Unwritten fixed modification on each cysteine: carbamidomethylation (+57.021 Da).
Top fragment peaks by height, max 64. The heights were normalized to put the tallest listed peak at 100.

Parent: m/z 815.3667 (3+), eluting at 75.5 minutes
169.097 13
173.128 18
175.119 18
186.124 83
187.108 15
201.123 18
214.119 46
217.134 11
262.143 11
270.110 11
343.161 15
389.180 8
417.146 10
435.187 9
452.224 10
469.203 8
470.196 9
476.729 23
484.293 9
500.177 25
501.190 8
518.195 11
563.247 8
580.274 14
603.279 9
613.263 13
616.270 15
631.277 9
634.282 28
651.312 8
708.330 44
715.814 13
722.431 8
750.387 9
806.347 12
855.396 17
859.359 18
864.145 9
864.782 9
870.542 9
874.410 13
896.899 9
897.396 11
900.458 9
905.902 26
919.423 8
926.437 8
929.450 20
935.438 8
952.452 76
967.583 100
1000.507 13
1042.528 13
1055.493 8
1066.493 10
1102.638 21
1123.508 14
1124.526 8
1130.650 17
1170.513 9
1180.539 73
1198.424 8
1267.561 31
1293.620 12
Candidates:
1. NVEGSFPGDM(ox)TIGGNPFGAQW(kyn)DK, 0.45
2. NVEGSFP(ox)GDMTIGGNPFGAQW(kyn)DK, 0.45
From protein: Light harvesting complex protein (LHCP7, D8LJH9)
Location: 33-55
Taxon: Ectocarpus siliculosus
Fragment matches (first sequence): 186.12 a2, 952.45 y8, 1180.54 y11, 214.12 b2, 708.33 y6, 634.28 b6, 905.90 y17^2+, 476.73 y8^2+, 855.40 y7, 616.27 b6-18, 343.16 b3, 580.27 y4, 1123.51 y10, 1293.62 y12, 270.11 int. PGD, 518.20 int. PGDM(ox)T, 897.40 y17-17^2+, 417.15 int. PGDM(ox), 1066.49 y9, 435.19 y3-17, 631.28 int. PGDM(ox)TI, 896.90 y17-18^2+, 469.20 b5-18, 651.31 y5, 389.18 int. GSFP, 563.25 y4-17

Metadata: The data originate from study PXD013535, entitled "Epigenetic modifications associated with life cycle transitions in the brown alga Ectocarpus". Sample species: Ectocarpus siliculosus. Conditions of this sample: strain: Ec32; material: histones from isolated nuclei; extract: acid-extracted histones, SDS-PAGE gel band, protease digest. Proteins were proteolysed with trypsin. MS/MS on Q Exactive HF-X, fragmentation by HCD.